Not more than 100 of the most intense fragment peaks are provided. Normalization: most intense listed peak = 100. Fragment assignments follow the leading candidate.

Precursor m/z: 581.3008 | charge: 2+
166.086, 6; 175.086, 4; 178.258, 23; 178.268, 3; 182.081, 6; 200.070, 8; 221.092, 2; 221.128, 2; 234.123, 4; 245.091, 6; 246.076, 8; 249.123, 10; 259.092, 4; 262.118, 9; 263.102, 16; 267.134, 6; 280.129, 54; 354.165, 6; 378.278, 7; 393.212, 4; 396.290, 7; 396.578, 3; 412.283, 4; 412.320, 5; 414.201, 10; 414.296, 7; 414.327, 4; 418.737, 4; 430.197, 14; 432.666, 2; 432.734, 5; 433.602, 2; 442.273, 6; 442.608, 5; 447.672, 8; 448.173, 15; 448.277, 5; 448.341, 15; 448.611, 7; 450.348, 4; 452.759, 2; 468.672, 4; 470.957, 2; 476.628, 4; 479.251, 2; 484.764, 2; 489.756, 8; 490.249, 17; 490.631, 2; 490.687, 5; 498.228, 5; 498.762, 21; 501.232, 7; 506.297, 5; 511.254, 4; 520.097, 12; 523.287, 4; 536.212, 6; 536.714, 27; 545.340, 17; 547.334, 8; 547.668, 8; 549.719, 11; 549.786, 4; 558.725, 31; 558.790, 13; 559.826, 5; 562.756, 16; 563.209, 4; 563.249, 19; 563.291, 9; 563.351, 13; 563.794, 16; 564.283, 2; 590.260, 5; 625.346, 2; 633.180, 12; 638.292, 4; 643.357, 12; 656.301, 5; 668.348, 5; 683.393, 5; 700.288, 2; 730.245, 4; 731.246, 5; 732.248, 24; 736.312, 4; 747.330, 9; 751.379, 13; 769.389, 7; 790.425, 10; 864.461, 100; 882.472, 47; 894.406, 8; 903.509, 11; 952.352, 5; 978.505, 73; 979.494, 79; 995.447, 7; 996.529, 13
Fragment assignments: 166.09 = y(1) +F; 280.13 = y(2) +N; 393.21 = y(3) +L; 506.30 = y(4) +L; 643.36 = y(5) +H; 790.43 = y(6) +F; 903.51 = y(7) +L; 259.09 = b(2) +EE; 656.30 = b(5) +LFH; 769.39 = b(6) +L; 882.47 = b(7) +L; 498.76 = b(8) 2+ +N; 262.12 = y(2)-H2O; 263.10 = y(2)-NH3; 354.17 = b(3)-H2O; 501.23 = b(4)-H2O; 638.29 = b(5)-H2O; 751.38 = b(6)-H2O; 864.46 = b(7)-H2O; 432.73 = b(7)-H2O 2+; 978.51 = b(8)-H2O; 979.49 = b(8)-NH3; 489.76 = b(8)-H2O 2+; 490.25 = b(8)-NH3 2+
What it could be:
1. EELFHLLNF - 0.99
PTMs: none; Mass error: +0.4 ppm; Intensity explained: 47%; Backbone bonds with an ion: 7 of 8

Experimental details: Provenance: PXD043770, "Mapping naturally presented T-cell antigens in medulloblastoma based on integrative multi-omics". Organism of origin: Homo sapiens. Sample conditions: material: brain tumor tissue; clinical group: medulloblastoma; extract: HLA class I immunoprecipitation (W6/32). The spectra come from peptides that were not subjected to protease digestion. Note that the data were acquired on Orbitrap Fusion Lumos with CID fragmentation.